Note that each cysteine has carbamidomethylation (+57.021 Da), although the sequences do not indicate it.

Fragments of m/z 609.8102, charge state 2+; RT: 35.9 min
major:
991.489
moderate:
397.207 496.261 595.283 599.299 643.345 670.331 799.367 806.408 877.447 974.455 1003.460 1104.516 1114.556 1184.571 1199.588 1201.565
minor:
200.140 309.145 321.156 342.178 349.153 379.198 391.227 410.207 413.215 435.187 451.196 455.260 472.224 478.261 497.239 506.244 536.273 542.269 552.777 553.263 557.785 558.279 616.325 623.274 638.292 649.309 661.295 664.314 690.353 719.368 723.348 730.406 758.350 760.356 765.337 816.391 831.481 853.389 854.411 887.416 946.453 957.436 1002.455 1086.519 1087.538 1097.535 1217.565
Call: NLNAYFVYSK
Estimated confidence: 0.99
Modifications: none; Formula: C58H83N13O16; Calculated mass: 1217.6081 Da; Backbone bonds with an ion: 6 of 9; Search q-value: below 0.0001; Neutral mass: 1217.606 Da
Explained peaks:
| m/z | ion |
|---|---|
| 991.49 | y8 |
| 877.45 | y7 |
| 806.41 | y6 |
| 397.21 | y3 |
| 643.35 | y5 |
| 974.46 | y8-17 |
| 349.15 | int NAY |
| 413.22 | b4 |
| 342.18 | b3 |
| 497.24 | int FVYS |
| 410.21 | int YFV |
| 379.20 | y3-18 |
| 200.14 | a2 |
| 723.35 | b6 |
| 1087.54 | y9-17 |
Likely co-fragmented peptide: ITGFEAGYGFR, 2+, precursor 609.30. Ions: y4 542.27, y6 670.33, y9 1003.46, y10 1104.52

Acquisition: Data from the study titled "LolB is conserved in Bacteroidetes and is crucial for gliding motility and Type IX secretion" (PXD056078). The sample was sourced from Flavobacterium johnsoniae. Proteins were digested with trypsin. Run on timsTOF Pro.